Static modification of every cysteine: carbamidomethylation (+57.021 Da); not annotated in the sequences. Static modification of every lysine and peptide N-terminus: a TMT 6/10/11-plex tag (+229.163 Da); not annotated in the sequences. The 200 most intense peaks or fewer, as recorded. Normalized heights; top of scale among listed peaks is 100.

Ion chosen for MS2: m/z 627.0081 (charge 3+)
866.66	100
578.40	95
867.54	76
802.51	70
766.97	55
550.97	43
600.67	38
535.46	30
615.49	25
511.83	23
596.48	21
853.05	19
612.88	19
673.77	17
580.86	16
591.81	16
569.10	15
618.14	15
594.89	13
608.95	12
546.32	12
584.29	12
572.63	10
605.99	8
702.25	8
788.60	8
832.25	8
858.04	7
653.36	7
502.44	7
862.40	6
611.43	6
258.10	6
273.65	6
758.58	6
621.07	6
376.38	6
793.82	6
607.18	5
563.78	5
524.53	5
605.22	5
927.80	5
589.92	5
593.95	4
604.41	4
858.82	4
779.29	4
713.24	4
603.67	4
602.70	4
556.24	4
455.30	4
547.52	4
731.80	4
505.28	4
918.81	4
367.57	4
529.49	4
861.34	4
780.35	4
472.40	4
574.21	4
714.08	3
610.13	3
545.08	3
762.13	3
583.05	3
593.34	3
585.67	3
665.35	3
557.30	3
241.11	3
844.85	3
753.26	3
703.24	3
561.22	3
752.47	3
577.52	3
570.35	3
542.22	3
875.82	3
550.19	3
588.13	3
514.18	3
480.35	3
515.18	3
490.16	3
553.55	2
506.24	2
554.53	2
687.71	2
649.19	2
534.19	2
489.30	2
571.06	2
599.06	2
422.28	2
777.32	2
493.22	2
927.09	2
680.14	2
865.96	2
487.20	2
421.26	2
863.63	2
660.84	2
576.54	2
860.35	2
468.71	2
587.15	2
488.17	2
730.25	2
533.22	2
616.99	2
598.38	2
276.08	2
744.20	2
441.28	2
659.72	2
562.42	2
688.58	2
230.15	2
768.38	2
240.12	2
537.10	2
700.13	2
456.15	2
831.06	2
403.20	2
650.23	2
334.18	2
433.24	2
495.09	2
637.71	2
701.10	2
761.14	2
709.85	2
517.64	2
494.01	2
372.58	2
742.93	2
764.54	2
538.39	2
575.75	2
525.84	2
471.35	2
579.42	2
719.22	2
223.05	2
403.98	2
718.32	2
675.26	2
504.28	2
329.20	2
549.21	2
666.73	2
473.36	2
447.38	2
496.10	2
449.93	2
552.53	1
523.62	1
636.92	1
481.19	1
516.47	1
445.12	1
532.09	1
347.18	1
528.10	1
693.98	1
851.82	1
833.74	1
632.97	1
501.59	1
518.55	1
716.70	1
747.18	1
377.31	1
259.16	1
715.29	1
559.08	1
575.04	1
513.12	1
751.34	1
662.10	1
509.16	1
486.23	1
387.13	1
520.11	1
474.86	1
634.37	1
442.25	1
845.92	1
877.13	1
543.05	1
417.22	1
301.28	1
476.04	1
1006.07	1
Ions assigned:
mz,ion
276.08,y2 +EQ
533.22,y5 +GEA
779.29,y7 +VF
550.97,b5²⁺
600.67,b6²⁺ +V
673.77,b7²⁺ +F
702.25,b8²⁺ +G
766.97,b9²⁺ +E
511.83,b9³⁺
802.51,b10²⁺ +A
535.46,b10³⁺
866.66,b11²⁺ +E
578.40,b11³⁺
591.81,b6-NH3²⁺ or b6-H2O²⁺
Peptide candidates:
1. RKQNDVFGEAEQ, 99%
Mods: only the fixed ones
Formula: C75[13C]8H133N21[15N]2O26
Calculated monoisotopic mass: 1878.0001 Da
Intensity explained: 41%
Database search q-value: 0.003
Protein match: Rab GDP dissociation inhibitor alpha (GDI1, P31150)
Position in protein: 436-447
Species: Homo sapiens
Measured neutral mass: 1878.002 Da
Residues the ladder does not order: R1-D5

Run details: The sample was obtained from Homo sapiens. The sample: run type: fraction series; material: hiPSC-derived pancreatic endocrine cells and adult pancreatic islets (mixed in TMT pool); extract: basic pH reversed-phase peptide fraction. The peptides result from digestion with trypsin. Which instrument and fragmentation? Orbitrap Fusion and CID. Expect fragment mass errors of up to 0.5 m/z.